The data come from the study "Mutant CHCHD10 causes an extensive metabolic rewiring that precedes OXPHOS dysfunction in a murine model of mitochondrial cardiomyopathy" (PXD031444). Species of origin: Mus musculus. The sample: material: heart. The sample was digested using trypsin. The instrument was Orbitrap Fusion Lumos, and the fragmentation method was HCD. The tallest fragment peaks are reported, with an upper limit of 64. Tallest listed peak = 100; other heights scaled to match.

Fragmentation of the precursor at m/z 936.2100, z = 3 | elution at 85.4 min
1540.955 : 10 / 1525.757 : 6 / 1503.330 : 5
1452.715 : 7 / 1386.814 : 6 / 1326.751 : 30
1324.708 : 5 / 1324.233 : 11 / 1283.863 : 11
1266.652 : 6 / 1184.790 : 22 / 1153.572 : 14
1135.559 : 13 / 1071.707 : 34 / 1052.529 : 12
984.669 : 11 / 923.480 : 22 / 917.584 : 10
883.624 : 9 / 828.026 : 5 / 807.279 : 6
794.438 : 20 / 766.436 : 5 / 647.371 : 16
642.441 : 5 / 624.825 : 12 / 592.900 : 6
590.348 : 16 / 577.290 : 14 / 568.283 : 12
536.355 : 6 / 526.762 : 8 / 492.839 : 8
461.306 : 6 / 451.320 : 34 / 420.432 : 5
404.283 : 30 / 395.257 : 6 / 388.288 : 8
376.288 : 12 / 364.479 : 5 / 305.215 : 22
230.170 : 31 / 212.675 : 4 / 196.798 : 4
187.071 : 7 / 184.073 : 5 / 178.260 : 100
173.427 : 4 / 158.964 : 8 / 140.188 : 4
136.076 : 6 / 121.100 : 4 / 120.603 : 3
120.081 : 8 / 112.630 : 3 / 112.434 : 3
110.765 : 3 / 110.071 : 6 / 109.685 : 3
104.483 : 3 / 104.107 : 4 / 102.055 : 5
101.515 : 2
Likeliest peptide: (tmtpro)-VGEGFEETLGEAVISTK(tmtpro)K(tmtpro)
Conf.: 0.50
Could also be: (tmtpro)-VGEGFEETLGEAVLSTK(tmtpro)K(tmtpro) (0.50)
Measured neutral mass: 2805.608 Da
Interpreted peaks (first sequence): 102.055 E immonium, 120.081 F immonium, 187.071 GE internal, 305.215 cleaved tag, 376.288 a1, 404.283 b1, 451.320 y1, 461.306 b2, 492.839 y3++, 536.355 y4++, 590.348 b3, 592.900 y5++, 642.441 y6++, 647.371 b4, 794.438 b5, 883.624 y2, 923.480 b6, 984.669 y3, 1052.529 b7, 1071.707 y4, 1135.559 b8-H2O, 1153.572 b8, 1184.790 y5, 1266.652 b9, 1283.863 y6, 1452.715 b11, 1540.955 y9